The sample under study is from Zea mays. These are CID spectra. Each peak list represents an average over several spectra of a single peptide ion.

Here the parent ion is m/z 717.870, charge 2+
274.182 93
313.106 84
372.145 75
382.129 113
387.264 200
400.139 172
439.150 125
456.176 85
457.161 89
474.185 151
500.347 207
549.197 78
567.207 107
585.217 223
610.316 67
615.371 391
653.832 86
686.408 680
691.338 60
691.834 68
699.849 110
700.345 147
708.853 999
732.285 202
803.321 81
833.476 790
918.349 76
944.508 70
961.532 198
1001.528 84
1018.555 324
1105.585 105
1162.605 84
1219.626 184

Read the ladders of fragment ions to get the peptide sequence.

Given a precursor m/z of 717.870 and a charge of 2+, the neutral mass equals 1433.725 Da.

y ions: C-terminus first, starting mass water plus a proton (19.018):
y2 274.182: +255.164 = a gap that may be R + V (this step gives no order)
y3 387.264: +113.082 = L/I
y4 500.347: +113.083 = L/I
y5 615.371: +115.024 = D
y6 686.408: +71.037 = A
y7 833.476: +147.068 = F
y8 961.532: +128.056 = Q
y9 1018.555: +57.023 = G
y10 1105.585: +87.030 = S
y11 1162.605: +57.020 = G
y12 1219.626: +57.021 = G
Step from the last y ion to MH+: 215.11 = a gap that may be N + T, or Q + S (this step gives no order)

From these steps alone: {215.11}GGSGQFADLL{255.164}. L = Leu or Ile.

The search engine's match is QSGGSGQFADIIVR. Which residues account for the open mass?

215.11 = QS (calculated 215.091)
255.164 = VR (calculated 255.170)
Total: 1433.726 Da calculated, 1433.725 Da from the precursor.

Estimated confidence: high, 99%
Assignments: 708.853 = prec-H2O++, 833.476 = y7, 686.408 = y6, 615.371 = y5, 1018.555 = y9, 585.217 = b7-NH3, 500.347 = y4, 732.285 = b8-NH3, 387.264 = y3, 961.532 = y8, 1219.626 = y12, 400.139 = b5-NH3, 474.185 = b6, 1105.585 = y10, 274.182 = y2, 457.161 = b6-NH3, 653.832 = y13++, 456.176 = b6-H2O, 313.106 = b4-NH3, 1162.605 = y11, 1001.528 = y9-NH3, 803.321 = b9-NH3, 918.349 = b10-NH3, 944.508 = y8-NH3, 610.316 = y12++